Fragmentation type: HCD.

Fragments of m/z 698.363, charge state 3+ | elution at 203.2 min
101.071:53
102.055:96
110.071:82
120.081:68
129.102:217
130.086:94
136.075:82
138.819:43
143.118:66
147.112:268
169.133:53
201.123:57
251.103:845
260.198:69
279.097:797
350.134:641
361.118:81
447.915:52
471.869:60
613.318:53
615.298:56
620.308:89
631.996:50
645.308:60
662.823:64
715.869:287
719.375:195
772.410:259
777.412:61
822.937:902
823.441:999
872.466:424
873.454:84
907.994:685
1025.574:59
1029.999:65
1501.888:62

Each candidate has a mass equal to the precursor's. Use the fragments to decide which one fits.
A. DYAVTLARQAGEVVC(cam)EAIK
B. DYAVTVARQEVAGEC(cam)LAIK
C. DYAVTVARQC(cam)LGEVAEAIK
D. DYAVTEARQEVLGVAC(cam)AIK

Choice A (DYAVTLARQAGEVVC(cam)EAIK). b and y ions that find a matching peak: 11 for A, 8 for B, 8 for C and 8 for D.

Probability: 0.99
Peak identities:
101.071: Q immonium
102.055: E immonium
129.102: y1-H2O
130.086: y1-NH3
136.075: Y immonium
147.112: y1
201.123: internal-VT
251.103: a2
260.198: y2
279.097: b2
350.134: b3
361.118: internal-C(cam)EA
620.308: y5
715.869: y13++
719.375: y6
772.410: y14++
822.937: y15++
823.441: y15++ isotope
872.466: y16++
873.454: b8-NH3
907.994: y17++